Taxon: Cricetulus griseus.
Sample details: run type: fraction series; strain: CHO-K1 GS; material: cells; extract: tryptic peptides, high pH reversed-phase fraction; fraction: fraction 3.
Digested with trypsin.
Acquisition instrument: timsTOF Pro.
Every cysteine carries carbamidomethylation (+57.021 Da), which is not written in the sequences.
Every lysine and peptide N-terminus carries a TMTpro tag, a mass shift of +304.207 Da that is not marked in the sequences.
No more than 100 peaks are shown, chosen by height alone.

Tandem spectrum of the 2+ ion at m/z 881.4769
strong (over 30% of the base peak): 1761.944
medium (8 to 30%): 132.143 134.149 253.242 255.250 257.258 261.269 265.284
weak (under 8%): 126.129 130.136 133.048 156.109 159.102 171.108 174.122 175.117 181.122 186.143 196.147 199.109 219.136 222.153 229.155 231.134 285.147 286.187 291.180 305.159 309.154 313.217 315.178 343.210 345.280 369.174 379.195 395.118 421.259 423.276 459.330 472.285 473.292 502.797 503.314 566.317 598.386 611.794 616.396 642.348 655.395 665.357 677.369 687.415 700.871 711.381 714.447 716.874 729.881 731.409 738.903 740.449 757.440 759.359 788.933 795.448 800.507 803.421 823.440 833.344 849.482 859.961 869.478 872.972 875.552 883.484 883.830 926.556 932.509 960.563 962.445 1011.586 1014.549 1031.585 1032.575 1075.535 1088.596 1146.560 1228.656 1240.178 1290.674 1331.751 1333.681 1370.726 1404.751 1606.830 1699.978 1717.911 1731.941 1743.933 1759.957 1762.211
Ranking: {"PTIALCNTDSPLR": 0.90}
Mods: only the fixed ones | Formula: C69[13C]7H129N19[15N]2O24S | Cleavages seen: 7 of 12 | Neutral mass: 1760.939 Da | Peptide ends: one end was not made by the enzyme | Residues whose order the peaks leave open: P1-T2, N7-D9, S10-L12
Ion assignments: 126.129 = reporter | 130.136 = reporter | 132.143 = reporter | 134.149 = reporter | 175.117 = y1 | 472.285 = y4 | 473.292 = y4 13C | 503.314 = b2 | 598.386 = b3-H2O | 616.396 = b3 | 800.507 = b5 | 872.972 = prec-NH3(2+) | 960.563 = b6 | 962.445 = y8 | 1075.535 = y9 | 1146.560 = y10 | 1290.674 = b9 | 1761.944 = prec